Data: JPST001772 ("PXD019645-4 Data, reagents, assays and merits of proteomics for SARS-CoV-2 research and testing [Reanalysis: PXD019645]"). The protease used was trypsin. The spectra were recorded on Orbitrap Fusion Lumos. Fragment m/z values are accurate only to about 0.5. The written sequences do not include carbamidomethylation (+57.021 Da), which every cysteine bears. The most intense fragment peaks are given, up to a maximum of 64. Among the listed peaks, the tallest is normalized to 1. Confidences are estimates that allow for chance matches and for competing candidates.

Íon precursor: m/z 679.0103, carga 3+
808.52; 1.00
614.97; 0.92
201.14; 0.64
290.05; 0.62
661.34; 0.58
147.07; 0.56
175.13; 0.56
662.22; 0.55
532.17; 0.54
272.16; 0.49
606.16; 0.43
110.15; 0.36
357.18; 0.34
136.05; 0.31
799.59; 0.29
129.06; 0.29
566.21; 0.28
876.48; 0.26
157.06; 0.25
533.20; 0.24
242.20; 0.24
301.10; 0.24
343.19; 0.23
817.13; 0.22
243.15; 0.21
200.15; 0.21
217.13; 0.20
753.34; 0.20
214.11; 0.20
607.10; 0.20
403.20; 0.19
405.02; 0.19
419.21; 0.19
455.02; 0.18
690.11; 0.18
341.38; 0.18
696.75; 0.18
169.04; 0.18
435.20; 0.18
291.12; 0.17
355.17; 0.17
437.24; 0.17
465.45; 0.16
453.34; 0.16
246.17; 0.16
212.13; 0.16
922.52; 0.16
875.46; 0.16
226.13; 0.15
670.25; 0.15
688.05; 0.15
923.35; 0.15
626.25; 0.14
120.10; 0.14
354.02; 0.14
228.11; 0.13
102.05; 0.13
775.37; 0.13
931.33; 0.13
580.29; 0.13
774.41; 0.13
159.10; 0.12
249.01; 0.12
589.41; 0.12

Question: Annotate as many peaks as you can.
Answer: 110.15 is imm(H), 136.05 is imm(Y), 147.07 is a2, 157.06 is b2-H2O or y1-H2O, 175.13 is y1, 290.05 is b3, 403.20 is b4, 419.21 is y3, 532.17 is y4, 533.20 is y4 isotope, 614.97 is y10^2+, 626.25 is b6-H2O, 661.34 is y5, 688.05 is b12^2+, 753.34 is y12^2+, 774.41 is y6, 817.13 is y13^2+, 875.46 is y7, 931.33 is y15^2+ or b16^2+

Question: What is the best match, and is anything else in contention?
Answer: SSDIQLYHSETLELMLR
P(correct): 99%
Alternatives: none found

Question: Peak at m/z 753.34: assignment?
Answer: The m/z 753.34 peak is y12^2+, meaning the last 12 residues (LYHSETLELMLR), charge 2+.

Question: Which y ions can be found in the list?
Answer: y1, y3, y4, y5, y6, y7, y10, y12 and y13.

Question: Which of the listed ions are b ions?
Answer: b3, b4 and b12.

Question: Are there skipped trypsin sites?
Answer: No.